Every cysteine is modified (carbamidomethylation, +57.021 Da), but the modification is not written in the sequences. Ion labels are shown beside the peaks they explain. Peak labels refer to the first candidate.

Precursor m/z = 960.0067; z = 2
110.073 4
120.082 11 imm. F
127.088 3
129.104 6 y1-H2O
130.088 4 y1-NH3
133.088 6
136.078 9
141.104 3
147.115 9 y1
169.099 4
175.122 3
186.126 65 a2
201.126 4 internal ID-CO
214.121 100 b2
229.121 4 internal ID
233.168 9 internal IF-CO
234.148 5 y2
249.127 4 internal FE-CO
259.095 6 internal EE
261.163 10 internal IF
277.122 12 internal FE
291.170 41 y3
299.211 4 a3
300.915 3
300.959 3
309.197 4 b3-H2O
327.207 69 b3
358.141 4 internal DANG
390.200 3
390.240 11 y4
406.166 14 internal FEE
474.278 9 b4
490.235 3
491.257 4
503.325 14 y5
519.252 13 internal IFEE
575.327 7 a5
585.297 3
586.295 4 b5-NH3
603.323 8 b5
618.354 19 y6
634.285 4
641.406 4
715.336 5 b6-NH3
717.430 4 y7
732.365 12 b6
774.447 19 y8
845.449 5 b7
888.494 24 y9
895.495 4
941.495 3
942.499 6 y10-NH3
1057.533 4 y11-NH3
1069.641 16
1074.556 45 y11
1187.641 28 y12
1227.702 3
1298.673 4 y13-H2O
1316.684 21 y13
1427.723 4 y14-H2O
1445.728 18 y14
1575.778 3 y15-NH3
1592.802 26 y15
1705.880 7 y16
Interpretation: NVIFEEIDANGVDLVGSK
How sure: 99%
Also possible: nothing close
Formula: C84H135N21O30
Source protein: Pentapeptide repeat-containing protein (RAK27_01560, A0AAW9K1Y5)
Measured neutral mass: 1917.999 Da

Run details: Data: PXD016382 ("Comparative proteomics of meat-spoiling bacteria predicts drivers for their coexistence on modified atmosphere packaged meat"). Recorded for this sample: material: bacterial cells; medium: meat simulation medium; time: exponential growth phase. The digesting enzyme was trypsin. Instrument = Q Exactive HF-X; fragmentation = HCD.